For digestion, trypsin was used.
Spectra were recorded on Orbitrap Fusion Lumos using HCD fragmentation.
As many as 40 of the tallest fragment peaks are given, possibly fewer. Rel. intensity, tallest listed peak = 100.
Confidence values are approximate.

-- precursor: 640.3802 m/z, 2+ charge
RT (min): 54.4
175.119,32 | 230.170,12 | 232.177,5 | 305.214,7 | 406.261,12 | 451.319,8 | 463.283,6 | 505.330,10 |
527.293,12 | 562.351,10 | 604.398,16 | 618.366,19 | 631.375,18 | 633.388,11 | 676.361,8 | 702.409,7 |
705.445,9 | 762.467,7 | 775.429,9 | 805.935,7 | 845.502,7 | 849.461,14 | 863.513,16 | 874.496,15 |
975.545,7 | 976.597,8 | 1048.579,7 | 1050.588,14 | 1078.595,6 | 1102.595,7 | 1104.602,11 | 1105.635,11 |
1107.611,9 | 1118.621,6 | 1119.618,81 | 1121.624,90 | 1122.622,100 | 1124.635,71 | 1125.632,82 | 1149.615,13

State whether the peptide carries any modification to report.
Affirmative: a TMTpro tag on the N-terminus.

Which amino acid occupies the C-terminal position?
Residue: arginine (R).

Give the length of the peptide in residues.
9 residues.

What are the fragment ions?
175.119 -> y1, 676.361 -> y6, 775.429 -> y7, 874.496 -> y8, 406.261 -> b1, 505.330 -> b2, 604.398 -> b3, 705.445 -> b4, 762.467 -> b5, 863.513 -> b6, 976.597 -> b7, 1105.635 -> b8, 845.502 -> b6-H2O, 631.375 -> precursor-H2O++, 305.214 -> cleaved tag

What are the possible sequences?
(+304.21)-TVVTGTLER
Estimated probability: 0.99

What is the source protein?
Elongation factor Tu, mitochondrial (TUFM, P49411), residues 276 to 284.

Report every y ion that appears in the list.
y1, y6, y7 and y8.

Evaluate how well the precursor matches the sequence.
We calculate m/z 640.3807, so the error is -0.7 ppm.

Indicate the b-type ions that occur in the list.
b1, b2, b3, b4, b5, b6, b7 and b8.